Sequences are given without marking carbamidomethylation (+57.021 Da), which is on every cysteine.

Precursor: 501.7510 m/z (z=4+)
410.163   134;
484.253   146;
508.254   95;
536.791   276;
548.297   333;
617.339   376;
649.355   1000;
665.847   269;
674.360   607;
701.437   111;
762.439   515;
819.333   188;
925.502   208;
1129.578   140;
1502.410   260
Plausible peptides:
  M(+15.99)KEGQNDIFYITGESKK (high)
Modifications: oxidation on M1 | Formula: C87H138N22O30S | Theoretical neutral mass: 2002.9670 Da | Matched intensity: 57% | Cleavages seen: 6 of 16 | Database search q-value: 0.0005 | Observed mass: 2002.975 Da | Order not shown by the fragments: M1-D7, G13-K17
What each peak is: 649.355 y6, 762.439 y7, 548.297 y5, 536.791 y9^2, 925.502 y8, 819.333 b7, 410.163 b7^2

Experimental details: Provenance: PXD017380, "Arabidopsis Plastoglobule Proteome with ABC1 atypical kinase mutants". The sample is from Arabidopsis thaliana. Recorded for this sample: strain: Col-0; time: 2.5 weeks growth; medium: soil, 16 hour photoperiod. Enzyme used for proteolysis: trypsin. The spectra were recorded on Q Exactive.